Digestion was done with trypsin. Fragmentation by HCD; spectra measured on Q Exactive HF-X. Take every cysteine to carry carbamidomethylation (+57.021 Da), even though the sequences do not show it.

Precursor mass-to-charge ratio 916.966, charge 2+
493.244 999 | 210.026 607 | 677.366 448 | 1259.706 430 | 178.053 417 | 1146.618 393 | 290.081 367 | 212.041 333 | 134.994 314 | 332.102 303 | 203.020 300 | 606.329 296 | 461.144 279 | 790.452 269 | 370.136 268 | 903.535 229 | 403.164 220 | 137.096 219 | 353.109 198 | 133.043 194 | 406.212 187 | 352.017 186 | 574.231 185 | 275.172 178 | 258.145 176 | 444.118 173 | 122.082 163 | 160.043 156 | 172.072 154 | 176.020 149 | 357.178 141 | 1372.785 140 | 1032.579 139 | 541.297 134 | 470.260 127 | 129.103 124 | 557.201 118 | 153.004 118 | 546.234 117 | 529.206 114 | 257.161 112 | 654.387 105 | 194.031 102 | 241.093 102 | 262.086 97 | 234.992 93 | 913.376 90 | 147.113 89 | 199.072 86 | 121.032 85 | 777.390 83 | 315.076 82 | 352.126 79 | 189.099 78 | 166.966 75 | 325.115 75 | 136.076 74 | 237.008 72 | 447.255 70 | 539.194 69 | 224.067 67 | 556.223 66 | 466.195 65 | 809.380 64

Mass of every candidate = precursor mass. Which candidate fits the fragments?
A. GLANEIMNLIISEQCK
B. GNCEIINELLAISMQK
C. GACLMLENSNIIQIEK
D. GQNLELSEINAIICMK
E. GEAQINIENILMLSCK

Choose B, GNCEIINELLAISMQK. b and y ions matched to peaks: 1 for A, 16 for B, 1 for C, 1 for D and 1 for E.

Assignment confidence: 99%
Annotation:
- y1, 147.113
- y2, 275.172
- y3, 406.212
- y4, 493.244
- y5, 606.329
- y6, 677.366
- y7, 790.452
- y8, 903.535
- y9, 1032.579
- y10, 1146.618
- y11, 1259.706
- y12, 1372.785
- b2, 172.072
- b3, 332.102
- b4, 461.144
- b5, 574.231
- y1-H2O, 129.103
- y2-H2O, 257.161
- y2-NH3, 258.145
- b3-NH3, 315.076
- b4-NH3, 444.118
- b5-H2O, 556.223
- b5-NH3, 557.201
- b8-NH3, 913.376
- a5, 546.234
- int. CE-CO, 262.086
- int. CE, 290.081
- int. INE, 357.178
- int. CEI, 403.164
- int. EIIN, 470.260
- Imm-C(cam), 133.043